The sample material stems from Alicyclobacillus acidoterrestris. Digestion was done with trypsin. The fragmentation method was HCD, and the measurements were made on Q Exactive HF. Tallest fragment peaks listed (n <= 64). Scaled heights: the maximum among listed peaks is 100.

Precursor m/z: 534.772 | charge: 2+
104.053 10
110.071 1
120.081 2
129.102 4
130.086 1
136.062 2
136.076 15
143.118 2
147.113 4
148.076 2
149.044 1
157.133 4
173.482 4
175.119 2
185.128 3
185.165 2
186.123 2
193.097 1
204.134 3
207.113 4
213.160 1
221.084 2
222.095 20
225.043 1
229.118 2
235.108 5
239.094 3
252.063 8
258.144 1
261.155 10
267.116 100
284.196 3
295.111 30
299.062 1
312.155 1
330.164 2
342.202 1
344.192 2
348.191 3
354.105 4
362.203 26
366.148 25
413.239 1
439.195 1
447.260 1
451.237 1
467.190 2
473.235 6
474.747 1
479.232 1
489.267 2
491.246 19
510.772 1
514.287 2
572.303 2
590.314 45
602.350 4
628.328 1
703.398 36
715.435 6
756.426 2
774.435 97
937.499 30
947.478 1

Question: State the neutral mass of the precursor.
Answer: Neutral mass = 2 × (m/z − 1.00728) = 1067.529 Da.

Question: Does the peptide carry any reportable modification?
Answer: No, none to report.

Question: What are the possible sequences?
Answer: MYAIVETGGK
Estimated probability: 99%

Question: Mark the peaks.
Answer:
- 147.113: y(1)+
- 204.134: y(2)+
- 261.155: y(3)+
- 362.203: y(4)+
- 491.246: y(5)+
- 590.314: y(6)+
- 703.398: y(7)+
- 774.435: y(8)+
- 937.499: y(9)+
- 295.111: b(2)+
- 366.148: b(3)+
- 479.232: b(4)+
- 129.102: y(1)-H2O+
- 130.086: y(1)-NH3+
- 186.123: y(2)-H2O+
- 344.192: y(4)-H2O+
- 473.235: y(5)-H2O+
- 572.303: y(6)-H2O+
- 756.426: y(8)-H2O+
- 267.116: a(2)+
- 451.237: a(4)+
- 157.133: int. AI-CO
- 185.128: int. AI
- 185.165: int. IV-CO
- 207.113: int. YA-CO
- 213.160: int. IV
- 229.118: int. VE
- 235.108: int. YA
- 284.196: int. AIV
- 312.155: int. VET-H2O
- 330.164: int. VET
- 342.202: int. IVE
- 348.191: int. YAI
- 413.239: int. AIVE
- 447.260: int. YAIV
- 104.053: immonium M
- 136.076: immonium Y

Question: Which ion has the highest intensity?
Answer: Assignment for m/z 267.116: a(2)+, i.e. the first 2 residues (MY), charge 1+, minus CO.

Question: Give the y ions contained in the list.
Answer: y1, y2, y3, y4, y5, y6, y7, y8 and y9.